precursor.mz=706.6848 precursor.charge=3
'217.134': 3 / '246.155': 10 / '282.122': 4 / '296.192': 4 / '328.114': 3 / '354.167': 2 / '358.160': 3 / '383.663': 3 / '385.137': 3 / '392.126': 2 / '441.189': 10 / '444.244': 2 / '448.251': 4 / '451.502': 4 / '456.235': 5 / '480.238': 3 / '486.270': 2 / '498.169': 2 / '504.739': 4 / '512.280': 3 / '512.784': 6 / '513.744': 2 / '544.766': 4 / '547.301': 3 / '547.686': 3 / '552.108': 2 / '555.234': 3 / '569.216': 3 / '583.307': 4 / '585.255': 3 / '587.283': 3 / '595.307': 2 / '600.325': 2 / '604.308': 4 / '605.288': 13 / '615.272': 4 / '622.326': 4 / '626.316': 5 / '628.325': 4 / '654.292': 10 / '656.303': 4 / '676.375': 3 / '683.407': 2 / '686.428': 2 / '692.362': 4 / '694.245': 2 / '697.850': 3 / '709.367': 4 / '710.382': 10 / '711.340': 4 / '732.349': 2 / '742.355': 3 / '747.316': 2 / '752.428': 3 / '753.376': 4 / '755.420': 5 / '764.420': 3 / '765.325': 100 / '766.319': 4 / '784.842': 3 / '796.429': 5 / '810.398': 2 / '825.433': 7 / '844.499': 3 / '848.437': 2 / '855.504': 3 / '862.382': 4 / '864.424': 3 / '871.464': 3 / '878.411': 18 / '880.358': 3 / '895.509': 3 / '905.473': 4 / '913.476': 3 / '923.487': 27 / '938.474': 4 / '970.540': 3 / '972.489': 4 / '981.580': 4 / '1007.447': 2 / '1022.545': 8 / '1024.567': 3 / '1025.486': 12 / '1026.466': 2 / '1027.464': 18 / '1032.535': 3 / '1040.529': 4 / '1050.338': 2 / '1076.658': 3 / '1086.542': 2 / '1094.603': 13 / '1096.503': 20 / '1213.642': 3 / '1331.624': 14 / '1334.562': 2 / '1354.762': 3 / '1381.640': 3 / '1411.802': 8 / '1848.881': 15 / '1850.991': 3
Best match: VGLPDDIGGVVAFLC(cam)TEEAR (90%)
Calculated monoisotopic mass: 2117.0463 Da | Share of listed intensity explained: 45% | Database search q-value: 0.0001 | Protein: Short-chain dehydrogenase/reductase SDR (Fjoh_4280, A5FBX9) | Location: 220-239
Peaks accounted for: {"246.155": "y2", "328.114": "internal PDD", "587.283": "y5-H2O", "605.288": "y5", "692.362": "b7-H2O", "710.382": "b7", "747.316": "y6-H2O", "765.325": "y6", "810.398": "y15-NH3²⁺", "878.411": "y7", "905.473": "b10-H2O", "923.487": "b10", "972.489": "y18-H2O²⁺", "1007.447": "y8-H2O", "1022.545": "b11", "1025.486": "y8", "1096.503": "y9", "1848.881": "y17"}

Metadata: The sample under study is from Flavobacterium johnsoniae. Proteolytic enzyme: trypsin. Mass spectrometer: timsTOF Pro.